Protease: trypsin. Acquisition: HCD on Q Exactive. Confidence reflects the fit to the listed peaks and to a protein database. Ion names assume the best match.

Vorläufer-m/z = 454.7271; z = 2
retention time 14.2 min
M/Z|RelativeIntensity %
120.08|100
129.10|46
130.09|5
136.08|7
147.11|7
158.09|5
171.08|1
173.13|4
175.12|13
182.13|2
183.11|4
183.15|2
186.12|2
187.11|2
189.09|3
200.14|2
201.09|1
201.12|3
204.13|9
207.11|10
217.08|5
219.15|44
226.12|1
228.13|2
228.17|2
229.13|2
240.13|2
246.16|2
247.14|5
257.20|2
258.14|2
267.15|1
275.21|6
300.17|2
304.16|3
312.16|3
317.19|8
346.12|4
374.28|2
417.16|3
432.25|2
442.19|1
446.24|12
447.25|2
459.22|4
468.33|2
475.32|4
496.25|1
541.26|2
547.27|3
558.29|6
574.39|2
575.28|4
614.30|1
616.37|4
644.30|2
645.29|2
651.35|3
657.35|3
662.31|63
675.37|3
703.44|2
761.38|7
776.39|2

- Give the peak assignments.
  [(120.08, "imm(F)"), (158.09, "y1-NH3"), (175.12, "y1"), (187.11, "int(VS)"), (189.09, "int(SE-CO)"), (201.09, "int(EA)"), (217.08, "int(SE)"), (219.15, "a2"), (229.13, "b2-H2O"), (246.16, "y2"), (247.14, "b2"), (300.17, "y3-NH3"), (317.19, "y3"), (346.12, "int(SEE)"), (417.16, "int(SEEA)"), (446.24, "y4"), (575.28, "y5"), (644.30, "y6-H2O"), (645.29, "b6-H2O"), (662.31, "y6"), (761.38, "y7")]

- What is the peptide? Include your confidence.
  FVSEEAAR - almost certain

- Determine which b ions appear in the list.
  b2.

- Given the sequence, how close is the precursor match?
  The calculated m/z equals 454.7272; accordingly, the error equals -0.3 ppm.